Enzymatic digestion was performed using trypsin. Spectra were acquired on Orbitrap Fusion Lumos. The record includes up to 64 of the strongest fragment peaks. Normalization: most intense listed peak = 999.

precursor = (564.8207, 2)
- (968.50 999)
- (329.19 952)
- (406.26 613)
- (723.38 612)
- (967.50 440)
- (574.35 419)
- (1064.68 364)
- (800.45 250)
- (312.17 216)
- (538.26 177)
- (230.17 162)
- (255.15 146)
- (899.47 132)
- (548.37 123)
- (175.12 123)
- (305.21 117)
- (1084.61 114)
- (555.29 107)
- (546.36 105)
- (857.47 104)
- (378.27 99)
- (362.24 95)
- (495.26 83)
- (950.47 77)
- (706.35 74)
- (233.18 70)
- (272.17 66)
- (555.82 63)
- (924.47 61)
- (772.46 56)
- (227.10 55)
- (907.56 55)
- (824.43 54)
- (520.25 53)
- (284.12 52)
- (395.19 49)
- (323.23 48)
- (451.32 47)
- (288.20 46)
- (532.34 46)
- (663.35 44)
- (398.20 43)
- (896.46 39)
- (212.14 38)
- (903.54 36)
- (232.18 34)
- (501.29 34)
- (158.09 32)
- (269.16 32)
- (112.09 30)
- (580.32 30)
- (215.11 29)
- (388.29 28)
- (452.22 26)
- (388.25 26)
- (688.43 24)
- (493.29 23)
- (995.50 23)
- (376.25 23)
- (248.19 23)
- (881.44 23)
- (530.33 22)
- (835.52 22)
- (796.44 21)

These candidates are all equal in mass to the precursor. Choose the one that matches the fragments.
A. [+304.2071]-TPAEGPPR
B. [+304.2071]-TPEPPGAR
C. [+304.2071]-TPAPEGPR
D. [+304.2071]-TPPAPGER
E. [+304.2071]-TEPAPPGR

C, sequence [+304.2071]-TPAPEGPR. b and y ions matched in the spectrum: 7 for A, 3 for B, 9 for C, 3 for D and 5 for E.

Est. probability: 0.99
Ions assigned:
175.12  y1
272.17  y2
329.19  y3
555.29  y5
723.38  y7
406.26  b1
574.35  b3
800.45  b5
857.47  b6
158.09  y1-NH3
255.15  y2-NH3
312.17  y3-NH3
538.26  y5-NH3
706.35  y7-NH3
378.27  a1
546.36  a3
772.46  a5
555.82  precursor-H2O^2
227.10  internal PE
284.12  internal PEG
395.19  internal PAPE
452.22  internal PAPEG
112.09  imm. R-NH3
305.21  tag ion